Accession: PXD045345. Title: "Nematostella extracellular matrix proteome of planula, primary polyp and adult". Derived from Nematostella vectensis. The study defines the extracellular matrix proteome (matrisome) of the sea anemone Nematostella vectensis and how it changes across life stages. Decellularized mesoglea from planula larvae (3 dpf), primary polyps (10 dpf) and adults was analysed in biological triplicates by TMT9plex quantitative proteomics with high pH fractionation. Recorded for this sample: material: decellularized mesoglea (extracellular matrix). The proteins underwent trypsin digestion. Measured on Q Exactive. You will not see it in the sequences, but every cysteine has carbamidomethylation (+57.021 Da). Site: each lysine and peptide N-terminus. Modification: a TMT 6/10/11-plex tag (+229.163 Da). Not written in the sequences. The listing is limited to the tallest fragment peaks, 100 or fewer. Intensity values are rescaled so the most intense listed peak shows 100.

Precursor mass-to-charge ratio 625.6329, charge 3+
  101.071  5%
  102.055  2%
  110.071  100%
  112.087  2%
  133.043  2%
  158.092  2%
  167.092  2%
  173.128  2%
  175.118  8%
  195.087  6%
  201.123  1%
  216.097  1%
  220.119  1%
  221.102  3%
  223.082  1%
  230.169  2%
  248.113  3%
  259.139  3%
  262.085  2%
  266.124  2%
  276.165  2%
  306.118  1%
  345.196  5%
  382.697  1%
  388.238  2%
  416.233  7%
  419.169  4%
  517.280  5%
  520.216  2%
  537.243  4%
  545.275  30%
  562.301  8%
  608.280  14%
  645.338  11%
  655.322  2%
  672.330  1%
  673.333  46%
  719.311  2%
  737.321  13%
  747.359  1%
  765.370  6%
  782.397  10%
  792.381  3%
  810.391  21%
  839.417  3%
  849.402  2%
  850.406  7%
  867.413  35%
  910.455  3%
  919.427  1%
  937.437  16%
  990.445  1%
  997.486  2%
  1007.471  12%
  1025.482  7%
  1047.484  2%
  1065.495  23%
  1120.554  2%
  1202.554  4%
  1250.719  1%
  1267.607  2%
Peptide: DAEQHGASLEATCTR (confidence 99%)
Calculated monoisotopic mass: 1873.8791 Da
Bond coverage: 13 of 14
Stretches of unproven order: T12-C13
Peak labels: immonium H (110.071); b(4)+ (673.333); b(6)+ (867.413); b(3)+ (545.275); y(10)+ (1065.495); b(5)+ (810.391); y(8)+ (937.437); y(5)+ (608.280); y(6)+ (737.321); b(8)-H2O+ (1007.471); a(4)+ (645.338); a(5)+ (782.397); y(1)+ (175.118); y(7)+ (850.406); b(2)+ (416.233); b(8)+ (1025.482); internal-HG (195.087); b(1)+ (345.196); immonium Q (101.071); a(3)+ (517.280); y(11)+ (1202.554); y(4)+ (537.243); y(3)-NH3+ (419.169); a(6)+ (839.417); y(2)-NH3+ (259.139); b(5)-H2O+ (792.381); b(10)+ (1267.607); immonium E (102.055); a(8)+ (997.486); y(2)+ (276.165); y(1)-NH3+ (158.092); internal-QH (266.124); internal-TC (262.085); y(10)-H2O+ (1047.484); internal-SL-CO (173.128); a(2)+ (388.238); cleaved tag (230.169); y(6)-H2O+ (719.311); y(4)-NH3+ (520.216); internal-HG-CO (167.092); b(4)-H2O+ (655.322); b(9)-H2O+ (1120.554); b(6)-H2O+ (849.402); immonium C(cam) (133.043); immonium R-NH3 (112.087); internal-GAS (216.097); y(8)-H2O+ (919.427); internal-SL (201.123)